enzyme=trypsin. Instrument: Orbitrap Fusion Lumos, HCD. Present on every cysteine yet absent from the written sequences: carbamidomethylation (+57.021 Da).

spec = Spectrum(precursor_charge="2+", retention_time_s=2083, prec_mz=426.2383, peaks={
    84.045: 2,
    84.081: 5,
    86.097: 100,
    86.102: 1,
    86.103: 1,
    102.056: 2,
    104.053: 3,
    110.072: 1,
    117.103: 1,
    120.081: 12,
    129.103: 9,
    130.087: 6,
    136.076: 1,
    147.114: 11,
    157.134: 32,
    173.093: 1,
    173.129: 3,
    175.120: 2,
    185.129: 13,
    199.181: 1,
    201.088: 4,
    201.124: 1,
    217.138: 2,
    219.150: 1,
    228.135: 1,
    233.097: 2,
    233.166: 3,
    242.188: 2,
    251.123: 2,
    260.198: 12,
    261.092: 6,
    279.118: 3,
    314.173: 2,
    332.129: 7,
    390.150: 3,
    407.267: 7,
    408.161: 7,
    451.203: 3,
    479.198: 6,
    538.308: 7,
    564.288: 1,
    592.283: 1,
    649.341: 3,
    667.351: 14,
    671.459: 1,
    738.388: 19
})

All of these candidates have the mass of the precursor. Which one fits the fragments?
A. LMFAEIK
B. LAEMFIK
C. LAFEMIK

LAEMFIK, listed as B. Matched b and y ions per candidate: 4 for A, 9 for B and 6 for C.

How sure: 0.99
Annotated peaks:
mz,ion
84.045,E-H2O immonium
84.081,K-NH3 immonium
86.097,L/I immonium
102.056,E immonium
104.053,M immonium
120.081,F immonium
129.103,y1-H2O
130.087,y1-NH3
147.114,y1
157.134,a2
173.093,int(AE-CO)
185.129,b2
201.088,int(AE)
233.097,int(EM-CO)
242.188,y2-H2O
251.123,int(MF-CO)
260.198,y2
261.092,int(EM)
279.118,int(MF)
314.173,b3
332.129,int(AEM)
390.150,int(EMF-H2O)
407.267,y3
408.161,int(EMF)
479.198,int(AEMF)
538.308,y4
564.288,a5
592.283,b5
649.341,y5-H2O
667.351,y5
738.388,y6